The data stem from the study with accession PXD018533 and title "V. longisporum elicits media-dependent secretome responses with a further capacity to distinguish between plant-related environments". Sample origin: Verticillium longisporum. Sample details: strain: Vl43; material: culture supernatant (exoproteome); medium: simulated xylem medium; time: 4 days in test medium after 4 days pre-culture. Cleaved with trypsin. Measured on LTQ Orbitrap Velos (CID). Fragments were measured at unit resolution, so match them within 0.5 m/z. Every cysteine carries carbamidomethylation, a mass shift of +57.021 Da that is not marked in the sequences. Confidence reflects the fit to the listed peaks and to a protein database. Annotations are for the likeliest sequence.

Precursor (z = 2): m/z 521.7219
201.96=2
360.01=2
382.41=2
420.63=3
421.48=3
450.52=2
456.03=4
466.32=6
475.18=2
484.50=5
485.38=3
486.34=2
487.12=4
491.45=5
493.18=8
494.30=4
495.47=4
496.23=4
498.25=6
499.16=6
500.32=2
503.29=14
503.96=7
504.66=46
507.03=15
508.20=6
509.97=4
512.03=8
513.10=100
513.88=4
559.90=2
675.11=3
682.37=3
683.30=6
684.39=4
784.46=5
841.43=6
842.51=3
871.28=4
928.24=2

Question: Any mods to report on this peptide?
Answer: No modification to report.

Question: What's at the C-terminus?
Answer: The residue is proline (P).

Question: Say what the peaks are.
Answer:
466.32: y5
513.10: prec-H2O^2
683.30: y7
784.46: y8
841.43: y9

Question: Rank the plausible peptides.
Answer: NSGTGCGHVGP
Confidence: 0.98

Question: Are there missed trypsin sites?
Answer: No site was missed.

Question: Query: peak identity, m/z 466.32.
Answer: That peak, m/z 466.32, is y5: the last 5 residues (GHVGP), charge 1+.

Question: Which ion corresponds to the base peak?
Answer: Identity of m/z 513.10: prec-H2O^2 - the whole peptide after loss of water.